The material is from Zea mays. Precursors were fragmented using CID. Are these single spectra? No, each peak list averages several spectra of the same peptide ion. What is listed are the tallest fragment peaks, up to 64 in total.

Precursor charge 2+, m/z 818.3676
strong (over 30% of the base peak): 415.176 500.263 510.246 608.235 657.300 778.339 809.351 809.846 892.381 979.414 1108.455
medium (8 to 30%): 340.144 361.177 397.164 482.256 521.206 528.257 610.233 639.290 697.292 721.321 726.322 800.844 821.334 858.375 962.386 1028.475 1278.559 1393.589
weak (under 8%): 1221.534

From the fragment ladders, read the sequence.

For the precursor at m/z 818.3676 in charge state 2+, the neutral mass is 1634.721 Da.

y series, C-terminal residue first, counted from water plus a proton (19.018):
y 361.177: +342.159 = a gap of unknown composition
y 521.206: +160.029 = a gap (could be C + G, in either order)
y 608.235: +87.029 = S
y 721.321: +113.086 = L/I
y 778.339: +57.018 = G
y 892.381: +114.042 = N
y 979.414: +87.033 = S
y 1108.455: +129.041 = E
y 1221.534: +113.079 = L/I
y 1278.559: +57.025 = G
y 1393.589: +115.030 = D
Going from the last y ion to the whole peptide (MH+): 242.14 = a gap (could be E + L/I, or K + N, in either order)

From a start of one proton (1.007), the b ions read from the N-terminal end:
b 415.176: +414.169 = a gap of unknown composition
b 528.257: +113.081 = L/I
b 657.300: +129.043 = E
b 858.375: +201.075 = a gap (could be N + S, in either order)
b 1028.475: +170.100 = a gap (could be A + V, or G + L/I, in either order)

What the steps support is <gap 242.14>DGLESNGLS<gap 160.029><gap 342.159>; they leave the rest open. Read L as L or I.

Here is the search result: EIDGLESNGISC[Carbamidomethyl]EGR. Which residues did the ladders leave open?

242.14: EI, 242.127 by calculation
160.029: C[Carbamidomethyl], 160.031 by calculation
342.159: EGR, 342.165 by calculation
The whole peptide comes to 1634.721 Da, against 1634.721 measured.

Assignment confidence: near certain, 99%
Ions assigned:
361.177: y3
521.206: y4
608.235: y5
721.321: y6
778.339: y7
892.381: y8
979.414: y9
1108.455: y10
1221.534: y11
1278.559: y12
1393.589: y13
697.292: y13²⁺
415.176: b4
528.257: b5
657.300: b6
858.375: b8
1028.475: b10
962.386: y9-NH3
340.144: b3-H2O
397.164: b4-H2O
510.246: b5-H2O
639.290: b6-H2O
726.322: b7-H2O
500.263: a5
809.351: parent-H2O²⁺
809.846: parent-NH3²⁺